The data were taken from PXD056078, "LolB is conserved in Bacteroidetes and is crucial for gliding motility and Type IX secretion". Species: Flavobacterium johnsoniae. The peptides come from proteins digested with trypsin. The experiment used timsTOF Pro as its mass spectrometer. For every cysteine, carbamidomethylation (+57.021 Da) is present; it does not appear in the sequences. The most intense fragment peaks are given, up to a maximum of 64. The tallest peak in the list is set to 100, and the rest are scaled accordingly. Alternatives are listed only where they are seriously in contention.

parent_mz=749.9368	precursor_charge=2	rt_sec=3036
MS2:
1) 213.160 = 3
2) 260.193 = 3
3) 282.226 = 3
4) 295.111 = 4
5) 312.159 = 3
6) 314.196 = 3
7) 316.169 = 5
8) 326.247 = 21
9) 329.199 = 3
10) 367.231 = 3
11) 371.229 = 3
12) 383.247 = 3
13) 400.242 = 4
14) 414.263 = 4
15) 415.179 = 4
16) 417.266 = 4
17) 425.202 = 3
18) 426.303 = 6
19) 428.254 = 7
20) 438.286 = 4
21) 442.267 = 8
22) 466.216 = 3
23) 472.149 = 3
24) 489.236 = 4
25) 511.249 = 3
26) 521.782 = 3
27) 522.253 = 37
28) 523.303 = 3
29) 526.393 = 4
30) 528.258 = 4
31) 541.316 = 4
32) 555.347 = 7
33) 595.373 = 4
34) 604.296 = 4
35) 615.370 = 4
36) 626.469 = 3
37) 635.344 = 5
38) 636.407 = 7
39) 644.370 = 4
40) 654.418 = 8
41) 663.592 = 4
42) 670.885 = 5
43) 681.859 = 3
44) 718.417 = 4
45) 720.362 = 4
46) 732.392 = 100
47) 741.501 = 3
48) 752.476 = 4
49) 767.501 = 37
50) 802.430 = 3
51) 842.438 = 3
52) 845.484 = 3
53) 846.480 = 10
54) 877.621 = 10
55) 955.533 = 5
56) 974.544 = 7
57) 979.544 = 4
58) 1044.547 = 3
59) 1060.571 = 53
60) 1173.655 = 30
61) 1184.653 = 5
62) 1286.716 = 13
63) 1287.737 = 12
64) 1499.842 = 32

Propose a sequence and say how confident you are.
VILISQIPLPYDK
Estimated probability: 90%
Could also be: none

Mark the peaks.
y6 at 732.39 | y9 at 1060.57 | y4 at 522.25 | b7 at 767.50 | y10 at 1173.66 | b3 at 326.25 | y11 at 1286.72 | b6 at 654.42 | int(LISQ) at 442.27 | b6-H2O at 636.41 | y5 at 635.34 | y8-H2O at 955.53 | int(LPYD) at 489.24 | b2 at 213.16 | y9-H2O++ at 521.78 | y7 at 845.48 | y3 at 425.20

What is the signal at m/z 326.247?
That peak, m/z 326.247, is b3: the first 3 residues (VIL), charge 1+.

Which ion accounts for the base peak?
Peak m/z 732.392 -> y6: the last 6 residues (PLPYDK), charge 1+.

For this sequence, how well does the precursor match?
The m/z should be 749.9476 in theory, so the error is -14.4 ppm.

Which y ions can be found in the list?
y3, y4, y5, y6, y7, y9, y10 and y11.